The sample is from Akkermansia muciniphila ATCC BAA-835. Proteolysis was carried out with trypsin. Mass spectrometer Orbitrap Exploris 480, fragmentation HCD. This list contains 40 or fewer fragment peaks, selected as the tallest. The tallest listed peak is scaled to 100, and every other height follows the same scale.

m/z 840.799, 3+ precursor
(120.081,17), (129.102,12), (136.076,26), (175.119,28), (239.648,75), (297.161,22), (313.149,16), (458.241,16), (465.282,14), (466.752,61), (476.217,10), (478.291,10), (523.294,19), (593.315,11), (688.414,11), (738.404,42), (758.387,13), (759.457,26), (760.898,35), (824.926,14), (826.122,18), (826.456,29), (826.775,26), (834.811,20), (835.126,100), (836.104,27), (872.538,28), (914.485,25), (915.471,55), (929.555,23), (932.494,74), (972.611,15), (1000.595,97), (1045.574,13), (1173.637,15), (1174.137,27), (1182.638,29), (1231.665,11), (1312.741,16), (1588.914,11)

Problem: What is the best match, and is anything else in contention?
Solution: RLGFTLAIGAPTNYLPLEDFRR
Probability: 99%

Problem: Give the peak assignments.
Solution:
175.119	y1
478.291	y3
239.648	y3^2
593.315	y4
297.161	y4^2
932.494	y7
466.752	y7^2
1045.574	y8
523.294	y8^2
760.898	y12^2
824.926	y14^2
1182.638	y21^2
688.414	b6
759.457	b7
872.538	b8
929.555	b9
465.282	b9^2
1000.595	b10
1312.741	b13
738.404	b14^2
1173.637	b21^2
914.485	y7-H2O
915.471	y7-NH3
458.241	y7-NH3^2
1174.137	y21-NH3^2
835.126	prec-NH3^3
313.149	int PTN
476.217	int PTNY
758.387	int PLEDFR
120.081	immonium F
136.076	immonium Y

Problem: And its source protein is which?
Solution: Ornithine carbamoyltransferase (arcB, B2UML6), residues 173 to 194.

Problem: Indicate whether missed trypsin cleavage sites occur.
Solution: 2, C-terminal to R1 and R21.

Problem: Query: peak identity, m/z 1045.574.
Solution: What appears at m/z 1045.574 is y8, namely the last 8 residues (LPLEDFRR), charge 1+.

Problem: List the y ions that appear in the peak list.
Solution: y1, y3, y4, y7, y8, y12, y14 and y21.